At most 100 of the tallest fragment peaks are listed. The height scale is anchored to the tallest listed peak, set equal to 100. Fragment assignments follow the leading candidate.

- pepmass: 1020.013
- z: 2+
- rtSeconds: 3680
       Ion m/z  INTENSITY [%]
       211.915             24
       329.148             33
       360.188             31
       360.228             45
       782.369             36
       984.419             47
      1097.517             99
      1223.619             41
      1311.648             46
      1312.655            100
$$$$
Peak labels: {"y7+": 782.369, "y9+ +SD": 984.419, "y10+ +L": 1097.517, "y12+ +TL": 1311.648, "b3+ +DVN": 329.148}
Interpretation: DVNAGTAVTLLSDGNSEFTK - strong
PTMs: none
Formula: C86H139N23O34
Calculated monoisotopic mass: 2037.9855 Da
Backbone bonds with an ion: 5 of 19
Species: Dictyostelium discoideum
Residues the ladder does not order: D1-N3, A4-V8, T9-L10, S12-D13, G14-K20

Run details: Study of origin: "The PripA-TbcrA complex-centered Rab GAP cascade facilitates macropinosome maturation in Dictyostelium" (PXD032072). Sample from Dictyostelium discoideum. The proteins were cleaved with trypsin. The instrument in this experiment was Q Exactive; ions were fragmented by HCD.